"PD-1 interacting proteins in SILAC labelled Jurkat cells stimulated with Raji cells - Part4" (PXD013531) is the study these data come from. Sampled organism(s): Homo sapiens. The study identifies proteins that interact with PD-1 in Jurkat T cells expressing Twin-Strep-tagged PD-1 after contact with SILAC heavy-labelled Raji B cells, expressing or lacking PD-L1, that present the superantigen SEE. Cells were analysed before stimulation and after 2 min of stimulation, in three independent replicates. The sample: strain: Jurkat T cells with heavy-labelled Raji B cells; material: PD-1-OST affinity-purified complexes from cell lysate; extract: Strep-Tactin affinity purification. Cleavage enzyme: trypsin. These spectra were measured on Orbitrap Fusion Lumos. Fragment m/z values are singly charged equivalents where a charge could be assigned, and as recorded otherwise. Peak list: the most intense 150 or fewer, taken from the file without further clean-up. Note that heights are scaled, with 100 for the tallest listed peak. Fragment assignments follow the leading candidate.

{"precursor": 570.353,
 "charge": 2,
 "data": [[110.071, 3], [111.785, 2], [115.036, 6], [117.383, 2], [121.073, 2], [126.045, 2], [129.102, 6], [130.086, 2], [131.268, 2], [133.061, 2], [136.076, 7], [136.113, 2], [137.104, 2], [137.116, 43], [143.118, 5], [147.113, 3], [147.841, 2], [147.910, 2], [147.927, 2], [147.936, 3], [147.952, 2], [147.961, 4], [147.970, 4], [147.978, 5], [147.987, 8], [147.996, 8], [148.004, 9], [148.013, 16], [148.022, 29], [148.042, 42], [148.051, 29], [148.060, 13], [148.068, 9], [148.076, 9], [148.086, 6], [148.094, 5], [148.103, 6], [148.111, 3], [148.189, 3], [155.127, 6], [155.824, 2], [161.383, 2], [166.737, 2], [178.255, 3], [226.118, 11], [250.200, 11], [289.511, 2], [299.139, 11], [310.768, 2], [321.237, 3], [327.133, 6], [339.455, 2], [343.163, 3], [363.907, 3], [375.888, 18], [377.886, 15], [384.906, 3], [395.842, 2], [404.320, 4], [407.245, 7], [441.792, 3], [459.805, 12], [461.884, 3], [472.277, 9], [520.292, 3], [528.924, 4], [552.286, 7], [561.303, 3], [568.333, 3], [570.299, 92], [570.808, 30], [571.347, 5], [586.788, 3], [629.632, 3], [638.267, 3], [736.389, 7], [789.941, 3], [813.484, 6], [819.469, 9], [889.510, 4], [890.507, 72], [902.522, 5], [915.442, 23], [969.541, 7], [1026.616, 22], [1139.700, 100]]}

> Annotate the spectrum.
155.127 y1 +K[Label:13C(6)15N(2)], 404.320 y3 +IK[Label:13C(6)15N(2)], 819.469 y6 +WND, 890.507 y7 +A, 1026.616 y8 +K[Label:13C(6)15N(2)], 250.200 b2 +LK[Label:13C(6)15N(2)], 321.237 b3 +A, 736.389 b6 +WND, 137.116 y1-H2O, 1139.700 prec

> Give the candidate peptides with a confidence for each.
LK[Label:13C(6)15N(2)]AWNDIK[Label:13C(6)15N(2)]K[Label:13C(6)15N(2)]
Reliability: secure, 98%
Also possible: n/a

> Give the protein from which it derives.
Large ribosomal subunit protein uL4 (RPL4, P36578), residues 174 to 182.

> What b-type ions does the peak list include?
b2, b3 and b6.

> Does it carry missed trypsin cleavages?
None present.